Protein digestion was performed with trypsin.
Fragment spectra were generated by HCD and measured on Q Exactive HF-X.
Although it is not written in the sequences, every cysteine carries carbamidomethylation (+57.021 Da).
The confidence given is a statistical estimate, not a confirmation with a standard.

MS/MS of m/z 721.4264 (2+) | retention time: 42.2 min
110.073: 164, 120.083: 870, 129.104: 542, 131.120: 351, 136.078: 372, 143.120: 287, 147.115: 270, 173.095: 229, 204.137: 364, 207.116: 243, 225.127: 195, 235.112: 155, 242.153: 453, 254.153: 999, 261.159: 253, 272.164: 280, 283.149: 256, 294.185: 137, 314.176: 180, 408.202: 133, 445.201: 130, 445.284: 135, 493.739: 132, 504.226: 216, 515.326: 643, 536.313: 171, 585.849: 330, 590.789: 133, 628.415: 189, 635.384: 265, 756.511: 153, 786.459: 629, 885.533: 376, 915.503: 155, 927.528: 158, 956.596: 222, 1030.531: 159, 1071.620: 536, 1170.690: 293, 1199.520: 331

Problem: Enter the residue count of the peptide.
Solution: It has 14 residues.

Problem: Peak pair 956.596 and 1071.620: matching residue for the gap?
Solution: Peak-to-peak difference 115.024; matches aspartate (D), residue mass 115.027.

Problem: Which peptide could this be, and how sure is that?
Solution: ATVVDAEKLPTLGK (0.99)

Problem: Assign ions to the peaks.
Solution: 129.104 (y(1)-H2O), 147.115 (y(1)), 173.095 (b(2)), 204.137 (y(2)), 254.153 (b(3)-H2O), 272.164 (b(3)), 314.176 (int(VVD)), 515.326 (y(5)), 536.313 (y(10)++), 585.849 (y(11)++), 628.415 (y(6)), 635.384 (y(12)++), 756.511 (y(7)), 927.528 (b(9)), 956.596 (y(9)), 1071.620 (y(10)), 1170.690 (y(11))

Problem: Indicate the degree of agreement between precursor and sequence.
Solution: The error is +13.5 ppm relative to the theoretical m/z of 721.4167.

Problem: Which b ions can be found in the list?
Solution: b2, b3 and b9.